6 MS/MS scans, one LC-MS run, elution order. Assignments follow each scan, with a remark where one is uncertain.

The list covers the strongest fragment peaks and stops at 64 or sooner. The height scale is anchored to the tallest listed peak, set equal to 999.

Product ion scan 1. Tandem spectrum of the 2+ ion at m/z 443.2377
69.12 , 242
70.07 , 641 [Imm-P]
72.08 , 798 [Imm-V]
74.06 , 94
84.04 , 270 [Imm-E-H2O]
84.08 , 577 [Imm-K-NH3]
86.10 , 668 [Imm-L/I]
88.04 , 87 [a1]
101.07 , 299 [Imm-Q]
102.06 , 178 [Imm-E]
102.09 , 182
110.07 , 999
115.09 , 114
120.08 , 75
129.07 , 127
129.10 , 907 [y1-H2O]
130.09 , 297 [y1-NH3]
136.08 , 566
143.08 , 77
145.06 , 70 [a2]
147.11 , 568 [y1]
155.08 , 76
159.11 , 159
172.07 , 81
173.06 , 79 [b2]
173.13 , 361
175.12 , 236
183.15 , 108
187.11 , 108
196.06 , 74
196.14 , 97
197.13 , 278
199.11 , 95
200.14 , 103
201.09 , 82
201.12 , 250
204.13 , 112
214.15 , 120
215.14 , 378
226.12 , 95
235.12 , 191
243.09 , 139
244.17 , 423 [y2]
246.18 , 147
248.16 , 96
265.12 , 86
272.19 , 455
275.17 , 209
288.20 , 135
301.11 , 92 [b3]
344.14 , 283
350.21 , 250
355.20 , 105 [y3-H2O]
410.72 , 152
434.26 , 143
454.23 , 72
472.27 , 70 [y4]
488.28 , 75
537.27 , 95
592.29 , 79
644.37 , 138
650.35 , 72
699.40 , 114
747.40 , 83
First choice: DGQIVEPK, low, 60%; or HPLFDAGK selected as M+1, very low, 10%
The fragments do not clearly separate these candidates.

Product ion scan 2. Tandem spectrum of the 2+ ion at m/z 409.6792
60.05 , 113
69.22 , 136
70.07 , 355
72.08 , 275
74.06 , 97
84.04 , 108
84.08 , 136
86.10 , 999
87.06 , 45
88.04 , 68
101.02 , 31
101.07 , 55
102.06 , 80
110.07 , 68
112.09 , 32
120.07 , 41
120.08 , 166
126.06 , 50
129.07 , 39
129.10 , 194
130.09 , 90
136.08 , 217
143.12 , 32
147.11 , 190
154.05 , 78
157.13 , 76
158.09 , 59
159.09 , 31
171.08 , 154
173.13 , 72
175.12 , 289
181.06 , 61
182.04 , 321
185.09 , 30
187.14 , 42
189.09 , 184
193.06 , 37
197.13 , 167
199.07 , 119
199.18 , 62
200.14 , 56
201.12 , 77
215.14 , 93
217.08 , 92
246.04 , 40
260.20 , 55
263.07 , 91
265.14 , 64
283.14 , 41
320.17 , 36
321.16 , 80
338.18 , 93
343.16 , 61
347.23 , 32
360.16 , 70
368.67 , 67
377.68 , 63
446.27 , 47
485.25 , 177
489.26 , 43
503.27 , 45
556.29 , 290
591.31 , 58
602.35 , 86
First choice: unassigned

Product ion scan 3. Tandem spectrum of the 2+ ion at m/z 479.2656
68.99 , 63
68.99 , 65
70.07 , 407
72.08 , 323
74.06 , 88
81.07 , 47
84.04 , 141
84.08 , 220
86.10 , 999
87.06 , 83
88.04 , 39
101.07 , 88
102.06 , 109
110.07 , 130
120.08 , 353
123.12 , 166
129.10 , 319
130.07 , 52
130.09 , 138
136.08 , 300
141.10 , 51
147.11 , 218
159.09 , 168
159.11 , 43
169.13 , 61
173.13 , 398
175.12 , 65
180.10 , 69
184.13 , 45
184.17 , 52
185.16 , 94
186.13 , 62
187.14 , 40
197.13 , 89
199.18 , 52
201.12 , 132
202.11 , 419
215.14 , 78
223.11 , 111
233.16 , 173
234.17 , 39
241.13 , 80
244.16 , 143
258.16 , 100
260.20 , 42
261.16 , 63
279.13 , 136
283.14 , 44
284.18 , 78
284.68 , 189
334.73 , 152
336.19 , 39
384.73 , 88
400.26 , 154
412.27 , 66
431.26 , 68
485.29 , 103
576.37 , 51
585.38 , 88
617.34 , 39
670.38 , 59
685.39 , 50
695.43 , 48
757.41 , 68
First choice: none found

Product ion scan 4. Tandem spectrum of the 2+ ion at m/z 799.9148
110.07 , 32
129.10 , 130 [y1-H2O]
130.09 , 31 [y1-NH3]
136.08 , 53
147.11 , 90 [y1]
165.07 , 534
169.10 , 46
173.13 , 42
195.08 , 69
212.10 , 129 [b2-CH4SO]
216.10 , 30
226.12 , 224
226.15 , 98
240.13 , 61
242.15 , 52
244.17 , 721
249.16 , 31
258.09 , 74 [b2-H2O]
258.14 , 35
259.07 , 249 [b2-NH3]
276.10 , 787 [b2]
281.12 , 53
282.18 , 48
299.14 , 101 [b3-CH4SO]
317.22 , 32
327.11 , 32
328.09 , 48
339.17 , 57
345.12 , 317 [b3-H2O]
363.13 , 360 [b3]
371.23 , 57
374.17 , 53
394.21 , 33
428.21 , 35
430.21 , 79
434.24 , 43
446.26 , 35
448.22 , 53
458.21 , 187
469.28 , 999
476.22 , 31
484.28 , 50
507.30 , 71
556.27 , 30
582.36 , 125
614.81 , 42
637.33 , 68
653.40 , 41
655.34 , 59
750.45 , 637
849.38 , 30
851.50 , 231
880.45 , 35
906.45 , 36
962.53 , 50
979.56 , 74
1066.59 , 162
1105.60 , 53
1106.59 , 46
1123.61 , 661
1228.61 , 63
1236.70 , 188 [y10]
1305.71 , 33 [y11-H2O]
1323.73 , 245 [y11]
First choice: M[+15.9949]QSSEELFSRKLK, low, 60%

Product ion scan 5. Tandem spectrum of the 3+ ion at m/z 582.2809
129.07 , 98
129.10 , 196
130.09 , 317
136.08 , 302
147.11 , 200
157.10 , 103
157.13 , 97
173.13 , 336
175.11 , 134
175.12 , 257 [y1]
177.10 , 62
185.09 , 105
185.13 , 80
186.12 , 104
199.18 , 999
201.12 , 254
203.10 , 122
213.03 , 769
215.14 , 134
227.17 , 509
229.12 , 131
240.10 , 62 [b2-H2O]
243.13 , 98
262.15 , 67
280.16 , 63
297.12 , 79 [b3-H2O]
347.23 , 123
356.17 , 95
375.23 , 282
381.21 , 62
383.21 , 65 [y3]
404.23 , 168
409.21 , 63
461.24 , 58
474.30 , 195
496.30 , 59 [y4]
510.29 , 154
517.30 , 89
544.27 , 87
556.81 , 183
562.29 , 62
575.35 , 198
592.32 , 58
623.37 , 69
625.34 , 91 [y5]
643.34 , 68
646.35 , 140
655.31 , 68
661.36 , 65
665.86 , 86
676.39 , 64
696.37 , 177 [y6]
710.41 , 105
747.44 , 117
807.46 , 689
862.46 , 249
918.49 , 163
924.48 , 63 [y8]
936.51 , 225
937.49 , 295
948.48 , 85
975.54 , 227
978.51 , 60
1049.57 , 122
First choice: EQGFETEDIAEIAHR, fairly high, 90%
Modified residues: none
Error: +8.3 ppm
Organism: Danio rerio

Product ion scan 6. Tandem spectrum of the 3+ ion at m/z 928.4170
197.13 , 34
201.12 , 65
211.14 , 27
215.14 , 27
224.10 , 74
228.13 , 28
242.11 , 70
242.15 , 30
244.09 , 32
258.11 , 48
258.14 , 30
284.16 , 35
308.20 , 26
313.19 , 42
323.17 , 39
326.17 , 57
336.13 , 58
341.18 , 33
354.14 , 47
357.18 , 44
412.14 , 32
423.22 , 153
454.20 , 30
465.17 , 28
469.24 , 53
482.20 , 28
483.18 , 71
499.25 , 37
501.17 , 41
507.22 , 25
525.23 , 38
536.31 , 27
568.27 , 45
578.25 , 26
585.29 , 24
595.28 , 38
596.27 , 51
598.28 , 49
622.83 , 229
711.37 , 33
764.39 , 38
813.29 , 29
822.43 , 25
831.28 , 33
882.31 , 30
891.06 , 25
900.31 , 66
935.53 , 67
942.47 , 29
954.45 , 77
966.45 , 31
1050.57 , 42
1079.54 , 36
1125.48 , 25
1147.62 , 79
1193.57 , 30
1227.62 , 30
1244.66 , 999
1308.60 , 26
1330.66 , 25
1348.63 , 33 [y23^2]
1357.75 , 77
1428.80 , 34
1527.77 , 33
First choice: SELKQDYFDPSSIM[+15.9949]DDSVLNVSMF, very low, 30%; or SELKQDYFDPSSIMDDSVLNVSM[+15.9949]F, very low, 30%
The fragments leave the site open.

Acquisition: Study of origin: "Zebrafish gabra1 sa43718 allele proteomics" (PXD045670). Material from Danio rerio was analysed. Experimental condition: material: whole brain homogenate. The protease here was trypsin. Spectra from Q Exactive.